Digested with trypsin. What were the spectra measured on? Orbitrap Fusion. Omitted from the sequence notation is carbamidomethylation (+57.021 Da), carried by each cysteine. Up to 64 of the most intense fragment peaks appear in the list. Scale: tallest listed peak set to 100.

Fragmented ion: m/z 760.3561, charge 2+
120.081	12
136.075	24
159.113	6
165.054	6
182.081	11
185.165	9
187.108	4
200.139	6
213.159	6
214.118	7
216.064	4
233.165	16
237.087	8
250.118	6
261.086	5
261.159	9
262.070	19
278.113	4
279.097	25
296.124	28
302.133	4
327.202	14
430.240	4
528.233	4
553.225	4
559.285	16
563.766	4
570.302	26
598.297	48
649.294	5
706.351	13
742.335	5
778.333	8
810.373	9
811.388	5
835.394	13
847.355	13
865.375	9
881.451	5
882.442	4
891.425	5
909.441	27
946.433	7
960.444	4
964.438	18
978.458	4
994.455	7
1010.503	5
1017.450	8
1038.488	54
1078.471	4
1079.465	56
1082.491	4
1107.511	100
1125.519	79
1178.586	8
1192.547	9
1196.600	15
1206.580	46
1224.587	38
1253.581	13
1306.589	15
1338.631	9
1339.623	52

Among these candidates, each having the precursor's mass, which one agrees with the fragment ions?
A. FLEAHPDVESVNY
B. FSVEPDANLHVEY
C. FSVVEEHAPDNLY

FLEAHPDVESVNY (A).

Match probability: 99%
Identified fragments: 120.08 -> imm F; 136.08 -> imm Y; 159.11 -> int(SV-CO); 182.08 -> y1; 187.11 -> int(SV); 214.12 -> int(VN); 233.17 -> a2; 261.16 -> b2; 278.11 -> y2-H2O; 279.10 -> y2-NH3; 296.12 -> y2; 528.23 -> int(PDVES); 570.30 -> a5; 598.30 -> b5; 810.37 -> b7; 881.45 -> a8; 909.44 -> b8; 1038.49 -> b9; 1107.51 -> b10-H2O; 1125.52 -> b10; 1196.60 -> a11; 1206.58 -> b11-H2O; 1224.59 -> b11; 1338.63 -> b12